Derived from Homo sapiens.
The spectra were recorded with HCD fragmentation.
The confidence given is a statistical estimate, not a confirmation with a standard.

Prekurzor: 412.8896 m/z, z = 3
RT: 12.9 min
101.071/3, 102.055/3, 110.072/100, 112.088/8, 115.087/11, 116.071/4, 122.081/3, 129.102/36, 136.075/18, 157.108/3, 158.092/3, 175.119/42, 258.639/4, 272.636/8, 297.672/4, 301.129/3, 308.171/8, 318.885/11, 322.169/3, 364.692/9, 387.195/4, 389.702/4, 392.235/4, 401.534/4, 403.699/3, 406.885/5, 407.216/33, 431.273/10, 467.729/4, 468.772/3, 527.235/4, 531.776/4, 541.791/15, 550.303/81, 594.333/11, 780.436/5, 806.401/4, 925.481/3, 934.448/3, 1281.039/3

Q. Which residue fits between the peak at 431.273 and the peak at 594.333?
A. Measured gap 163.060 versus residue mass 163.063: a match to tyrosine (Y).

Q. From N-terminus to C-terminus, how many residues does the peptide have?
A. 9 residues long.

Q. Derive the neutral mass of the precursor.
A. The expression (m/z − 1.00728) × 3 evaluates to 1235.647 Da.

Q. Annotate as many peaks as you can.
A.
immonium Q: 101.071
immonium H: 110.072
immonium R-NH3: 112.088
immonium Y: 136.075
y1-H2O: 157.108
y1-NH3: 158.092
y1: 175.119
b4++: 272.636
y4++: 297.672
b2: 301.129
b5++: 322.169
b6++: 403.699
prec-H2O+++: 406.885
prec-NH3+++: 407.216
y3: 431.273
b7++: 467.729
y7++: 468.772
b4-NH3: 527.235
b8++: 531.776
y8-NH3++: 541.791
y8++: 550.303
y4: 594.333
y6: 780.436
b6: 806.401
b7: 934.448

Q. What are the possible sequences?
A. HYRSVYQKR
Reliability: 0.99

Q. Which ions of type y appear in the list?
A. y1, y3, y4, y6, y7 and y8.

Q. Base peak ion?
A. The identity of the m/z 110.072 peak is immonium H: the immonium ion of histidine.